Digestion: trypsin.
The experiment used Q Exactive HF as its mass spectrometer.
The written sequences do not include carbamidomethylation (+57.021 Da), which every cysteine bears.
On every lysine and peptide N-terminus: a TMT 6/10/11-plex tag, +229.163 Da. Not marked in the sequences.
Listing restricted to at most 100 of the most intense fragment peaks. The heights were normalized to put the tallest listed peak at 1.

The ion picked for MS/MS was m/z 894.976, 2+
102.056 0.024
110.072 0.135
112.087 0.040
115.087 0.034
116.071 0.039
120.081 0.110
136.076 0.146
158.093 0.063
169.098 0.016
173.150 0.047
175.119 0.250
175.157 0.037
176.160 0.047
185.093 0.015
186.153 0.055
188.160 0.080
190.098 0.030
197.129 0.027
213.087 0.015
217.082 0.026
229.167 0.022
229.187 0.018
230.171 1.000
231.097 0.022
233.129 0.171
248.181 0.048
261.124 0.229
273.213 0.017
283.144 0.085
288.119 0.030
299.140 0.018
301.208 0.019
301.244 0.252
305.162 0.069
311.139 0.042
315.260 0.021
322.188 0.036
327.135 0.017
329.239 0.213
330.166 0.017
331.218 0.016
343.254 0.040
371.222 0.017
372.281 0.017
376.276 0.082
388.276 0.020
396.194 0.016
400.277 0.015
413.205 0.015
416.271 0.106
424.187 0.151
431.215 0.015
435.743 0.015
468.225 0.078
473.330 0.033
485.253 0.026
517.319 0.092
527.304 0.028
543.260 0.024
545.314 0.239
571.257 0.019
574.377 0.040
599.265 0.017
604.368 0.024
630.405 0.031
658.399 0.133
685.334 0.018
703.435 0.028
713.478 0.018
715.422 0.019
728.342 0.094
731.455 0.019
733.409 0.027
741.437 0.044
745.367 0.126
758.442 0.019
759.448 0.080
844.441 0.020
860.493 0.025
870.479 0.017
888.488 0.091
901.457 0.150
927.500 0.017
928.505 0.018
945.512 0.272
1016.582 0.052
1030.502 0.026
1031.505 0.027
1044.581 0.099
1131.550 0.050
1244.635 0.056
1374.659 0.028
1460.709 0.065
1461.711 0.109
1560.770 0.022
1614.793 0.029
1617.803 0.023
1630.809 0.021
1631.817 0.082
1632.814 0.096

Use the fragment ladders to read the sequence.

The precursor appears at m/z 894.976 with charge 2+; its neutral mass is 1787.937 Da.

The y ions, taken from the C-terminus, build up from water plus a proton (19.018):
y1 175.119: +156.101 = R
y2 322.188: +147.069 = F
y3 485.253: +163.065 = Y
y5 745.367: +260.114 = perhaps L/I + M(+15.99), or P + Y (order unknown)
y6 844.441: +99.074 = V
y7 901.457: +57.016 = G
y8 1030.502: +129.045 = E
y9 1131.550: +101.048 = T
y10 1244.635: +113.085 = L/I
y12 1460.709: +216.074 = perhaps D + T, or E + S (order unknown)
Beyond the last y ion, up to the whole peptide (MH+): 328.24 = V with the terminal +229.16

The b series is read from the N-terminus and starts from a proton (1.007):
b1 329.239: +328.232 = V with the terminal +229.16
b2 416.271: +87.032 = S
b3 545.314: +129.043 = E
b4 658.399: +113.085 = L/I
b5 759.448: +101.049 = T
b6 888.488: +129.040 = E
b7 945.512: +57.024 = G
b8 1044.581: +99.069 = V

What the steps support is VSELTEGV[gap 260.114]YFR; they leave the rest open. L is written for L/I.

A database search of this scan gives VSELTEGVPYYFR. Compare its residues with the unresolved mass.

PY weighs 260.116, for the gap of 260.114.
Its calculated mass is 1787.930 Da, and the precursor gives 1787.937.

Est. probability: 99%
Labelled peaks: {"whole tag": 230.171, "b7": 945.512, "a1": 301.244, "y1": 175.119, "b3": 545.314, "internal PY": 261.124, "b1": 329.239, "internal PY-CO": 233.129, "internal PYY": 424.187, "y7": 901.457, "immonium Y": 136.076, "b4": 658.399, "y5": 745.367, "immonium F": 120.081, "y12 iso1": 1461.711, "b2": 416.271, "b8": 1044.581, "y5-NH3": 728.342, "a3": 517.319, "b6": 888.488, "internal YF-CO": 283.144, "b5": 759.448, "y3-NH3": 468.225, "y2-NH3": 305.162, "y12": 1460.709, "y1-NH3": 158.093, "y10": 1244.635, "a8": 1016.582, "y9": 1131.550, "b5-H2O": 741.437, "internal YF": 311.139, "immonium R-NH3": 112.087, "y2": 322.188, "a4": 630.405, "internal TEG": 288.119, "b3-H2O": 527.304, "internal VP": 197.129, "y8 iso1": 1031.505, "y3": 485.253, "internal SE": 217.082, "y8": 1030.502, "a6": 860.493, "immonium E": 102.056, "internal TE": 231.097, "y6": 844.441, "a2": 388.276, "a5": 731.455, "internal PYYF": 571.257, "internal YY-CO": 299.140, "b7-H2O iso1": 928.505, "b6-H2O": 870.479, "internal YY": 327.135, "b7-H2O": 927.500, "internal SEL": 330.166, "internal SELT": 431.215, "internal TE-H2O": 213.087}